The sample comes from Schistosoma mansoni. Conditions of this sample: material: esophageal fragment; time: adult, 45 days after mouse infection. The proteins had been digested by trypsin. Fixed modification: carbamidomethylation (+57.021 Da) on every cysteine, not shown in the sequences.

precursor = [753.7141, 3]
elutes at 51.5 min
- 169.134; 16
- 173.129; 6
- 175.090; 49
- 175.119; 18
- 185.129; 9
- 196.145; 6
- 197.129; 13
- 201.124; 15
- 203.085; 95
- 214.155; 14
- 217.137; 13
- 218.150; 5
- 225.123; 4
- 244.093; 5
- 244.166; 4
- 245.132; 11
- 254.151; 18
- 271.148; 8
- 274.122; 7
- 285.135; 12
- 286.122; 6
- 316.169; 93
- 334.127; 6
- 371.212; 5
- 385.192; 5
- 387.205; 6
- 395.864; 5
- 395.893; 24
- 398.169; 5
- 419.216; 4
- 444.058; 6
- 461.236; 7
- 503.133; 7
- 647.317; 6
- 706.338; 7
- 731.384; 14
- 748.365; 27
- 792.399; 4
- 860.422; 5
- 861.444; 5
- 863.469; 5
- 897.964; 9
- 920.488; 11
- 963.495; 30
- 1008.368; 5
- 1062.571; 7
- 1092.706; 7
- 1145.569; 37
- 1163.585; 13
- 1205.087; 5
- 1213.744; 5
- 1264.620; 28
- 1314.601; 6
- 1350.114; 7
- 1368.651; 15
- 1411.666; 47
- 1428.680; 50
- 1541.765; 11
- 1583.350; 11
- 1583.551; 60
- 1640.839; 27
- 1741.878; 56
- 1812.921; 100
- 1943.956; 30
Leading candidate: MALMATVIPADERENLNTNR (99%)
Formula: C93H159N29O32S2
Theoretical neutral mass: 2258.1147 Da
Precursor mass error: +2.5 ppm
Share of listed intensity explained: 62%
Bond coverage: 11 of 19
Source protein: 5'-deoxynucleotidase HDDC2 (A0A5K4EZX9)
Residues: 42-61
Organism: Schistosoma mansoni
Neutral mass: 2258.120 Da
Fragment ions:
- 169.134; 16 none
- 173.129; 6 int. TV-CO
- 175.090; 49 a2
- 175.119; 18 y1
- 185.129; 9 int. AL
- 196.145; 6 none
- 197.129; 13 none
- 201.124; 15 int. TV
- 203.085; 95 b2
- 214.155; 14 none
- 217.137; 13 int. LM-CO
- 218.150; 5 none
- 225.123; 4 none
- 244.093; 5 int. EN
- 244.166; 4 none
- 245.132; 11 int. LM
- 254.151; 18 none
- 271.148; 8 none
- 274.122; 7 none
- 285.135; 12 none
- 286.122; 6 none
- 316.169; 93 b3
- 334.127; 6 none
- 371.212; 5 none
- 385.192; 5 none
- 387.205; 6 int. ALMA
- 395.864; 5 none
- 395.893; 24 none
- 398.169; 5 none
- 419.216; 4 none
- 444.058; 6 none
- 461.236; 7 none
- 503.133; 7 none
- 647.317; 6 none
- 706.338; 7 y12-NH3++
- 731.384; 14 y6
- 748.365; 27 none
- 792.399; 4 none
- 860.422; 5 y7
- 861.444; 5 none
- 863.469; 5 none
- 897.964; 9 y16-H2O++
- 920.488; 11 none
- 963.495; 30 none
- 1008.368; 5 none
- 1062.571; 7 none
- 1092.706; 7 none
- 1145.569; 37 y9
- 1163.585; 13 none
- 1205.087; 5 none
- 1213.744; 5 none
- 1264.620; 28 none
- 1314.601; 6 y11-NH3
- 1350.114; 7 none
- 1368.651; 15 none
- 1411.666; 47 y12-NH3
- 1428.680; 50 y12
- 1541.765; 11 y13
- 1583.350; 11 none
- 1583.551; 60 none
- 1640.839; 27 y14
- 1741.878; 56 y15
- 1812.921; 100 y16
- 1943.956; 30 y17